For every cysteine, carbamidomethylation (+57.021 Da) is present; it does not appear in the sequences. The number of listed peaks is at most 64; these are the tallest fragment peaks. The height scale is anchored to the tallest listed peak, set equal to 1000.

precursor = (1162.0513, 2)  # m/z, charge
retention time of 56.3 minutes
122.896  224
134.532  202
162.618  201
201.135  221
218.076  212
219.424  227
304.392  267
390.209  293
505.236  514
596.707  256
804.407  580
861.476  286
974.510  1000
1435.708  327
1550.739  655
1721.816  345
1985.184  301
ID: IASEDSGIDTCTVGLWIDAGSR
ID confidence: fairly confident, 90%
Modifications: only the fixed ones
Precursor error: +3.6 ppm
Matched intensity: 55%
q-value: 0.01
Stretches of unproven order: I1-I8, T10-V13, G14-L15, W16-I17, A19-R22
Peaks accounted for:
- 390.209: y4
- 505.236: y5
- 804.407: y7
- 974.510: y9
- 1435.708: y13
- 1550.739: y14

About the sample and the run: The sample: organism: Turritopsis sp; material: cyst; treatment: mechanical injury. Digest: trypsin. Fragment spectra were generated by HCD and measured on LTQ Orbitrap.